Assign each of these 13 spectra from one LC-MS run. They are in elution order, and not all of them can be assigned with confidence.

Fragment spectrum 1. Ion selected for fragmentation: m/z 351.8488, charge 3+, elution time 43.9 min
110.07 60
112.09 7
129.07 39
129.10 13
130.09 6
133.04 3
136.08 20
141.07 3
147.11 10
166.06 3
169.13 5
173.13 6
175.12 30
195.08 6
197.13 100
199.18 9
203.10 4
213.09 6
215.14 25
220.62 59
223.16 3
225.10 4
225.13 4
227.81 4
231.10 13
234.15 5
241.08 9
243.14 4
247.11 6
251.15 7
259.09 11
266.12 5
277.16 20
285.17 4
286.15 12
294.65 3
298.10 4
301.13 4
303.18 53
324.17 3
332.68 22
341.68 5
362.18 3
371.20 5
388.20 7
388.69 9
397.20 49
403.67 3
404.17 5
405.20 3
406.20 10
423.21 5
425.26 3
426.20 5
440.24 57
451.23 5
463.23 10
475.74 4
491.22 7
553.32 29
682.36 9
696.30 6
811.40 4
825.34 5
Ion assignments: 175.12 [y1], 303.18 [y2], 440.24 [y3], 220.62 [y3²⁺], 553.32 [y4], 277.16 [y4²⁺], 682.36 [y5], 341.68 [y5²⁺], 811.40 [y6], 406.20 [y6²⁺], 243.14 [b2], 285.17 [y2-H2O], 286.15 [y2-NH3], 423.21 [y3-NH3], 332.68 [y5-H2O²⁺], 397.20 [y6-H2O²⁺], 225.13 [b2-H2O], 215.14 [a2], 223.16 [internal-LH-CO], 231.10 [internal-EE-CO], 241.08 [internal-EE-H2O], 251.15 [internal-LH], 259.09 [internal-EE], 266.12 [internal-HQ], 110.07 [H immonium], 112.09 [R-NH3 immonium]
Proposed sequence: EIEELHQR - very strong
Modifications: none; Precursor error: -0.5 ppm; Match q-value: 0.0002; Source protein: Serine/threonine-protein kinase 3 (Stk3, Q9JI10); Protein's organism: Mus musculus; Order not fixed by the main ion series: E1-I2

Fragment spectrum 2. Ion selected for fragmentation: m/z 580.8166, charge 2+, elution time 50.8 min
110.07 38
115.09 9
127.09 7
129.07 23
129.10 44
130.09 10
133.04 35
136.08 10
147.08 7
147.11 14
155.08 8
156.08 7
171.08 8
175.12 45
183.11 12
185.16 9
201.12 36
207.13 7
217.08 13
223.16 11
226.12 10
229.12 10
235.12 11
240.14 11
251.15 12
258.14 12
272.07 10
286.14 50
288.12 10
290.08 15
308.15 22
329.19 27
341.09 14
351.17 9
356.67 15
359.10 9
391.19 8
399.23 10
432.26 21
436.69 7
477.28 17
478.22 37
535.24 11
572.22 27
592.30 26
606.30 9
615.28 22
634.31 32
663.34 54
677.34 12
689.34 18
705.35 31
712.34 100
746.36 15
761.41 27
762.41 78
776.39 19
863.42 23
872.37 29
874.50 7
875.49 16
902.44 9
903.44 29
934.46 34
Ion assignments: 147.11 [y1], 477.28 [y4], 663.34 [y6], 762.41 [y7], 875.49 [y8], 286.14 [b3], 399.23 [b4], 129.10 [y1-H2O], 130.09 [y1-NH3], 258.14 [a3]
Proposed sequence: GDLIVADSSRK - very strong
Modifications: none; Precursor error: -0.9 ppm; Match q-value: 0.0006; Source protein: E3 ubiquitin-protein ligase TRIM32 (Trim32, Q8CH72); Protein's organism: Mus musculus; Order not fixed by the main ion series: G1-L3, A6-D7, S8-R10

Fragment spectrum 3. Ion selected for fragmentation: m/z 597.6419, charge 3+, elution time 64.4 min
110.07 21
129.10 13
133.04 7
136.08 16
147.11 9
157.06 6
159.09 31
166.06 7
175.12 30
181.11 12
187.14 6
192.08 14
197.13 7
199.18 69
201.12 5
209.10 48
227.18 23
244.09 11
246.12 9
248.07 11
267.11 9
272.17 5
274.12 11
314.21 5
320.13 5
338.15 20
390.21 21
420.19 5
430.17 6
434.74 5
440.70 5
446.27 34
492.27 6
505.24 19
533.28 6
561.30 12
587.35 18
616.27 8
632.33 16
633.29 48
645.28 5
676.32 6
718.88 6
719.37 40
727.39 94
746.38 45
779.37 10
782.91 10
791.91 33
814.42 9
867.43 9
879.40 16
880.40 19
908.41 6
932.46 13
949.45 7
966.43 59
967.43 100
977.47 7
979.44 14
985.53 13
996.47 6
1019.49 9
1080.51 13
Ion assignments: 175.12 [y1], 587.35 [y5], 985.53 [y9], 727.39 [y13²⁺], 791.91 [y14²⁺], 209.10 [b2], 338.15 [b3], 718.88 [y13-NH3²⁺], 782.91 [y14-H2O²⁺], 320.13 [b3-H2O], 181.11 [a2], 110.07 [H immonium]
Proposed sequence: AHEPSQRPSVDGILER - strong
Modifications: none; Precursor error: -1.8 ppm; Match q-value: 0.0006; Source protein: Isoform 2 of Mixed lineage kinase domain-like protein (Mlkl, Q9D2Y4-2); Protein's organism: Mus musculus; Order not fixed by the main ion series: A1-H2, P4-R7, P8-D11, G12-E15
Looks chimeric with: LLSC[+57.0215]SADGTLR/2 at m/z 596.81, with 227.18 [b2], 314.21 [b3], 446.27 [y4], 561.30 [y5], 632.33 [y6], 719.37 [y7], 879.40 [y8], 966.43 [y9]

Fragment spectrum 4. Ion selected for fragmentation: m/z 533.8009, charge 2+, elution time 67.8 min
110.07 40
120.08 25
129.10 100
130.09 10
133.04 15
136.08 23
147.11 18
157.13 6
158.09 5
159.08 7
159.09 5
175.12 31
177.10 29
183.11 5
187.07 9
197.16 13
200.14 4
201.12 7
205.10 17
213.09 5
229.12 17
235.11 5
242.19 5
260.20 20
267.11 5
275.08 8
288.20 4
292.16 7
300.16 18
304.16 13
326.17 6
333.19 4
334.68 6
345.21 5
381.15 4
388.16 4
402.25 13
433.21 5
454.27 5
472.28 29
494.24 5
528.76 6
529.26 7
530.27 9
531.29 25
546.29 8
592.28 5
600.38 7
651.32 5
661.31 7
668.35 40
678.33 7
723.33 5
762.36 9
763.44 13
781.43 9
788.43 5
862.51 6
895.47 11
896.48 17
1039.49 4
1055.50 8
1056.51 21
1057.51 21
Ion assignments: 147.11 [y1], 260.20 [y2], 472.28 [y4], 600.38 [y5], 763.44 [y6], 862.51 [y7], 205.10 [b2], 304.16 [b3], 129.10 [y1-H2O], 130.09 [y1-NH3], 242.19 [y2-H2O], 454.27 [y4-H2O], 177.10 [a2], 326.17 [internal-PDL], 120.08 [F immonium], 136.08 [Y immonium]
Proposed sequence: GFVYKPDLK - very strong
Modifications: none; Precursor error: +1.3 ppm; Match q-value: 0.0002; Source protein: Fibrillin-1 (Fbn1, Q61554); Protein's organism: Mus musculus; Order not fixed by the main ion series: G1-F2, P6-D7

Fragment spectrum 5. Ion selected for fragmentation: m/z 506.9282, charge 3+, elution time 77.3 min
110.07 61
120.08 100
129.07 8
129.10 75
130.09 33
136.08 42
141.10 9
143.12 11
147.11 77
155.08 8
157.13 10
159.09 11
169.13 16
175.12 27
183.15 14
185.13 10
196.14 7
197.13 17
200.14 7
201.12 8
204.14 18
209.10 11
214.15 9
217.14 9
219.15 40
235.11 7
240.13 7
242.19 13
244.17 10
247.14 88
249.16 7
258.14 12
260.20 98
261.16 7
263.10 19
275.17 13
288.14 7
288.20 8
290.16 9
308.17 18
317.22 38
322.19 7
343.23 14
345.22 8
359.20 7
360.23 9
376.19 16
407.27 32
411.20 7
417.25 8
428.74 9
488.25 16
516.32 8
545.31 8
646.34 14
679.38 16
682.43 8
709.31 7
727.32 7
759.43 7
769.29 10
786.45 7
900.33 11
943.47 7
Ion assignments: 147.11 [y1], 204.14 [y2], 275.17 [y3], 261.16 [y5²⁺], 679.38 [y7], 209.10 [b2], 322.19 [b3], 727.32 [b7], 129.10 [y1-H2O], 130.09 [y1-NH3], 258.14 [y3-NH3], 709.31 [b7-H2O], 308.17 [internal-HLG], 110.07 [H immonium], 120.08 [F immonium]
Proposed sequence: AHLGSC[+57.0215]TLGTFVAGK - very strong
Modifications: carbamidomethylation on C6; Precursor error: -2.2 ppm; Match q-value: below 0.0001; Order not fixed by the main ion series: A1-H2, G4-T7, G9-T10, F11-V12

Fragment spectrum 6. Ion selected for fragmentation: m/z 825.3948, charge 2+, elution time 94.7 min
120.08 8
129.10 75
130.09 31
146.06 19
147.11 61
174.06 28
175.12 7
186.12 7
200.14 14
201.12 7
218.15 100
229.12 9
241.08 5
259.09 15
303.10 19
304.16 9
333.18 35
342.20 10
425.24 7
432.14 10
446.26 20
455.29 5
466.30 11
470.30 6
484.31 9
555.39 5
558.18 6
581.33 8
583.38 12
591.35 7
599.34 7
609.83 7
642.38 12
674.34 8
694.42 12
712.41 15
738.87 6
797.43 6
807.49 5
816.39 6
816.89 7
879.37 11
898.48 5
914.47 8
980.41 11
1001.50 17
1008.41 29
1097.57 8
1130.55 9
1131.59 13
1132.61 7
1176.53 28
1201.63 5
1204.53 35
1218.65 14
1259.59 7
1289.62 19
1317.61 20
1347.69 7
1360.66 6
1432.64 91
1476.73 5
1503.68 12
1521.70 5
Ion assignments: 147.11 [y1], 218.15 [y2], 333.18 [y3], 446.26 [y4], 642.38 [y6], 1218.65 [y11], 609.83 [y11²⁺], 1347.69 [y12], 674.34 [y12²⁺], 1476.73 [y13], 738.87 [y13²⁺], 174.06 [b1], 303.10 [b2], 432.14 [b3], 879.37 [b7], 1008.41 [b8], 1204.53 [b10], 1317.61 [b11], 1432.64 [b12], 1503.68 [b13], 129.10 [y1-H2O], 130.09 [y1-NH3], 200.14 [y2-H2O], 201.12 [y2-NH3], 1201.63 [y11-NH3], 558.18 [b5-H2O], 146.06 [a1], 980.41 [a8], 1176.53 [a10], 1289.62 [a11], 816.39 [parent-H2O²⁺], 229.12 [internal-LD], 241.08 [internal-EE-H2O], 259.09 [internal-EE], 425.24 [internal-PVLD], 120.08 [F immonium], 816.89 [parent-H2O²⁺ isotope]
Proposed sequence: [+42.0106]-MEESGFREPVLDAK - very strong
Modifications: acetylation on the N-terminus; Precursor error: -1.0 ppm; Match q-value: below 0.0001; Source protein: COMM domain-containing protein 6 (Commd6, Q3V4B5); Protein's organism: Mus musculus; Order not fixed by the main ion series: S4-R7, P9-V10

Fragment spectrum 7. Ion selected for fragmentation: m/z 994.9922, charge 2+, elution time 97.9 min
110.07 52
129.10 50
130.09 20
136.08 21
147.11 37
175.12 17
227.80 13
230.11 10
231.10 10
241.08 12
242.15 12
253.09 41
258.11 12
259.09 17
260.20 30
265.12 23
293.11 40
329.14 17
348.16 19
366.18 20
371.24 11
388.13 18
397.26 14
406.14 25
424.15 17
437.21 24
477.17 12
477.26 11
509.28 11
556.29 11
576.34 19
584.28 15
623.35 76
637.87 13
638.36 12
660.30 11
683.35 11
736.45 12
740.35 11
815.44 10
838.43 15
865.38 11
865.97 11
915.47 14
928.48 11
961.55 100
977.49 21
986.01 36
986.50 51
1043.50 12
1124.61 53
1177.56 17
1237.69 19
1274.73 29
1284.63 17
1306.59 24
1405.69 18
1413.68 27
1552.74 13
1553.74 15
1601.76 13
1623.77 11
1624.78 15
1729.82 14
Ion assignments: 147.11 [y1], 260.20 [y2], 397.26 [y3], 623.35 [y5], 961.55 [y8], 1124.61 [y9], 1237.69 [y10], 293.11 [b2], 424.15 [b3], 865.38 [b7], 1729.82 [b14], 129.10 [y1-H2O], 130.09 [y1-NH3], 509.28 [y4-NH3], 406.14 [b3-H2O], 265.12 [a2], 230.11 [internal-EQ-CO], 242.15 [internal-QI], 258.11 [internal-EQ], 329.14 [internal-AEQ], 110.07 [H immonium], 136.08 [Y immonium]
Proposed sequence: EYMAEQIYPQLPEHLK - very strong
Modifications: none; Precursor error: -0.8 ppm; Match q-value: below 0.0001; Source protein: Squalene monooxygenase (Sqle, P52019); Protein's organism: Mus musculus; Order not fixed by the main ion series: E1-Y2, A4-Q6, P9-L11, P12-E13

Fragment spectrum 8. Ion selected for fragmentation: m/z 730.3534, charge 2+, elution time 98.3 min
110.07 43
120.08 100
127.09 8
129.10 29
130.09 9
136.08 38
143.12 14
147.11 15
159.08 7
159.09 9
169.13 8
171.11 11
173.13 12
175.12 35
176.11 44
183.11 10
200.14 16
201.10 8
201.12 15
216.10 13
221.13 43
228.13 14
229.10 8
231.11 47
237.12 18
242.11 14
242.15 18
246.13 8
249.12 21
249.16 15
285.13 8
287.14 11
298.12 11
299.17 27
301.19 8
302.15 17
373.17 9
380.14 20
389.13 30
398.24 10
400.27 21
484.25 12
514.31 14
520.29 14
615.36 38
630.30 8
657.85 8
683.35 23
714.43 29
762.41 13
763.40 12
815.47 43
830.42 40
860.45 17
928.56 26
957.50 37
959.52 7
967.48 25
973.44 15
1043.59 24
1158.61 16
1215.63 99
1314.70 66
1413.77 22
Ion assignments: 175.12 [y1], 520.29 [y4], 683.35 [y5], 830.42 [y6], 967.48 [y7], 484.25 [y7²⁺], 380.14 [b3], 237.12 [a2], 110.07 [H immonium], 120.08 [F immonium], 136.08 [Y immonium]
Proposed sequence: TYDIHFYPTFR - very strong
Modifications: none; Precursor error: -0.7 ppm; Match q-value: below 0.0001; Source protein: Sulfhydryl oxidase 2 (Qsox2, Q3TMX7); Protein's organism: Mus musculus; Order not fixed by the main ion series: T1-D3, P8-F10

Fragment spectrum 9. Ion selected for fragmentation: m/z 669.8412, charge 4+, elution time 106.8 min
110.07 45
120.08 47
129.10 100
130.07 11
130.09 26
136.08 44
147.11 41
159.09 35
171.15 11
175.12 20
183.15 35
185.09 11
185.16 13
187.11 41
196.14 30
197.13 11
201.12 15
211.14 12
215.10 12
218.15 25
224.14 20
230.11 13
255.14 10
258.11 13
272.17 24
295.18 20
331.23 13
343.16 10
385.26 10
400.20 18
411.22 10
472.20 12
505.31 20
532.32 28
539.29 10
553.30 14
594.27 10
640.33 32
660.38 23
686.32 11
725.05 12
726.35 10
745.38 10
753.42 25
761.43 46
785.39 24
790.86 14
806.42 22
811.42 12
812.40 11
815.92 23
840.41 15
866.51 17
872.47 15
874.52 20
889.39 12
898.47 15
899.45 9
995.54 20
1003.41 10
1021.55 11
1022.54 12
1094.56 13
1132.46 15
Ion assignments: 147.11 [y1], 1094.56 [y9], 726.35 [y12²⁺], 790.86 [y13²⁺], 840.41 [y14²⁺], 686.32 [b6], 785.39 [b7], 898.47 [b8], 129.10 [y1-H2O], 130.09 [y1-NH3], 120.08 [F immonium]
Proposed sequence: MAKPEEVLVVENDQGEVVREFMK - strong
Modifications: none; Precursor error: +2.2 ppm; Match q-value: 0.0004; Source protein: Exportin-1 (Xpo1, Q6P5F9); Protein's organism: Mus musculus; Order not fixed by the main ion series: M1-E6, N12-Q14, G15-M22
Looks chimeric with: DVQELLTQYTK/2 at m/z 669.35, with 215.10 [b2], 343.16 [b3], 411.22 [y3], 640.33 [y5], 753.42 [y6], 995.54 [y8]

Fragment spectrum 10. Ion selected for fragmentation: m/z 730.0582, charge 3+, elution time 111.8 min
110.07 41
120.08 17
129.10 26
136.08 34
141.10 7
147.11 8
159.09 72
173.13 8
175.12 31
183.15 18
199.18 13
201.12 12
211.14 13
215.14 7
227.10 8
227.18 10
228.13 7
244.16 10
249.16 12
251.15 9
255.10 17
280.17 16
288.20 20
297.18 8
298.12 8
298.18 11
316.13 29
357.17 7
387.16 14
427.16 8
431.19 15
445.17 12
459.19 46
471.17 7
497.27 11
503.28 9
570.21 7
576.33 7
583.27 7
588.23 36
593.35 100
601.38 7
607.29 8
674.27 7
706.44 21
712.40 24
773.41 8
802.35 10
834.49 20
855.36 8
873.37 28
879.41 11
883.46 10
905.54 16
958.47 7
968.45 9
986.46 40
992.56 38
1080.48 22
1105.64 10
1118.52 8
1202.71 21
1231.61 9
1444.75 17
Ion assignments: 175.12 [y1], 593.35 [y5], 297.18 [y5²⁺], 706.44 [y6], 834.49 [y7], 905.54 [y8], 992.56 [y9], 1105.64 [y10], 1202.71 [y11], 802.35 [b8], 873.37 [b9], 986.46 [b10], 576.33 [y5-NH3], 855.36 [b9-H2O], 968.45 [b10-H2O], 141.10 [a2], 280.17 [internal-PLS-H2O], 298.18 [internal-PLS], 497.27 [internal-PLSAQ], 110.07 [H immonium]
Proposed sequence: APTC[+57.0215]SLDGALPLSAQIPALHR - very strong
Modifications: carbamidomethylation on C4; Precursor error: +2.6 ppm; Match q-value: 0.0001; Source protein: FH1/FH2 domain-containing protein 1 (Fhod1, Q6P9Q4); Protein's organism: Mus musculus; Order not fixed by the main ion series: A1-G8, P17-H20

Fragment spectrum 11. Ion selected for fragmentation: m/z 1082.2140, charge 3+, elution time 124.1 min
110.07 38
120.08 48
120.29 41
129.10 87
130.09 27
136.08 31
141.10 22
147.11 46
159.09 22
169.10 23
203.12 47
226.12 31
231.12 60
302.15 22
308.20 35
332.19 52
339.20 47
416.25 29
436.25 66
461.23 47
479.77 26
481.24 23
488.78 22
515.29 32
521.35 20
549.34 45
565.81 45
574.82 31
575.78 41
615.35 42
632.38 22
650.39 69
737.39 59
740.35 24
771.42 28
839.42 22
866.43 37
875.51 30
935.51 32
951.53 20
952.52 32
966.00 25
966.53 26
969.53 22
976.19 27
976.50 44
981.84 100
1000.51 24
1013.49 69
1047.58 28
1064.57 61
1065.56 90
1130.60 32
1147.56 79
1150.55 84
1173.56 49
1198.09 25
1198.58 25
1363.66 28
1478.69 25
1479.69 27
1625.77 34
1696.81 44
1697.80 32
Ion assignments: 147.11 [y1], 332.19 [y3], 461.23 [y4], 866.43 [y7], 1013.49 [y8], 1150.55 [y9], 575.78 [y9²⁺], 1363.66 [y11], 1478.69 [y12], 1625.77 [y13], 1696.81 [y14], 1147.56 [y20²⁺], 1198.09 [y21²⁺], 981.84 [y26³⁺], 231.12 [b2], 302.15 [b3], 737.39 [b7], 951.53 [b9], 129.10 [y1-H2O], 130.09 [y1-NH3], 203.12 [a2], 308.20 [internal-PPL], 339.20 [internal-PLQ], 436.25 [internal-PPLQ], 549.34 [internal-PPLQI], 650.39 [internal-PPLQIT], 110.07 [H immonium], 120.08 [F immonium], 136.08 [Y immonium], 1479.69 [y12 isotope]
Proposed sequence: VMAPPLQITPQTATVAFDNVHFEYIEGQK - very strong
Modifications: none; Precursor error: -2.2 ppm; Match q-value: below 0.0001; Source protein: Iron-sulfur clusters transporter ABCB7, mitochondrial (Abcb7, Q61102); Protein's organism: Mus musculus; Order not fixed by the main ion series: V1-M2, P4-Q7, P10-V15, N19-V20, E23-I25, G27-Q28

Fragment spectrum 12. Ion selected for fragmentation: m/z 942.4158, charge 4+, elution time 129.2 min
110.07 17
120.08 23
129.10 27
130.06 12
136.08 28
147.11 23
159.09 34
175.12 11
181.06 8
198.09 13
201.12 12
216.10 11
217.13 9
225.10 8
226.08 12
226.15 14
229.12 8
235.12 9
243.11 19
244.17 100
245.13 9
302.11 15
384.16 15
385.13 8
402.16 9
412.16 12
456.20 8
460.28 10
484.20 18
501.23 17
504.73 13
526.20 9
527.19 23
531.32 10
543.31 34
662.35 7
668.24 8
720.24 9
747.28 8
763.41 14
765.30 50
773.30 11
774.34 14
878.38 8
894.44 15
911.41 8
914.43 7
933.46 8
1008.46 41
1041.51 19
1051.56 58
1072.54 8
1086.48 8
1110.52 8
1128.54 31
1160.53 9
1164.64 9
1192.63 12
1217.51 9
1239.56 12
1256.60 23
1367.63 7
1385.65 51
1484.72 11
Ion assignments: 147.11 [y1], 244.17 [y2], 774.34 [y7], 911.41 [y8], 456.20 [y8²⁺], 1008.46 [y9], 504.73 [y9²⁺], 243.11 [b2], 129.10 [y1-H2O], 226.15 [y2-H2O], 225.10 [b2-H2O], 226.08 [b2-NH3], 412.16 [b3-NH3], 526.20 [b4-H2O], 527.19 [b4-NH3], 198.09 [internal-GSA-H2O], 216.10 [internal-GSA], 110.07 [H immonium], 120.08 [F immonium], 136.08 [Y immonium], 159.09 [W immonium]
Proposed sequence: QNWDLGSATDILC[+57.0215]HMMPFYSYDIPHTC[+57.0215]GPDPK - weak

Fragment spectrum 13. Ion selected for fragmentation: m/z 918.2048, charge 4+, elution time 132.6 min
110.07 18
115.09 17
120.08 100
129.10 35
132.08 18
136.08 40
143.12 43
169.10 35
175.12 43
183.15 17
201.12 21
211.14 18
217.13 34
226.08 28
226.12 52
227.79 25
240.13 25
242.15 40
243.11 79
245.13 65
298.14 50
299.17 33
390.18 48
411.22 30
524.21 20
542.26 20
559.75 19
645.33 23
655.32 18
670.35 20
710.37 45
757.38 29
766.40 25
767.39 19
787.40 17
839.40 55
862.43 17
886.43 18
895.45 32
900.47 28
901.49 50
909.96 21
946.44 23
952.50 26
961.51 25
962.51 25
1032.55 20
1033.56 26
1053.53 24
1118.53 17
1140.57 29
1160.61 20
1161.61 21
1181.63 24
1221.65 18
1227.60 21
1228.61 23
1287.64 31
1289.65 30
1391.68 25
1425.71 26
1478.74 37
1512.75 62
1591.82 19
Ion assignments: 175.12 [y1], 710.37 [y5], 839.40 [y6], 952.50 [y7], 1053.53 [y8], 1140.57 [y9], 1287.64 [y10], 1512.75 [y12], 243.11 [b2], 390.18 [b3], 655.32 [b6], 946.44 [b9], 226.08 [b2-NH3], 242.15 [internal-AGI], 298.14 [internal-PAE], 411.22 [internal-PAEL], 542.26 [internal-PAELM], 120.08 [F immonium], 136.08 [Y immonium]
Proposed sequence: NQFPPAYAGISEVNQPAELMPQFSTIEYMIQR - strong
Modifications: none; Precursor error: +7.0 ppm; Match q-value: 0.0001; Source protein: Protein transport protein Sec23B (Sec23b, Q9D662); Protein's organism: Mus musculus; Order not fixed by the main ion series: N1-Q2, P4-A6, Y7-G9, I10-M20, P21-Q22, Y28-Q31

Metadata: The sample was sourced from Mus musculus. Cleavage enzyme: trypsin. Data were collected with HCD fragmentation on Orbitrap Exploris 480.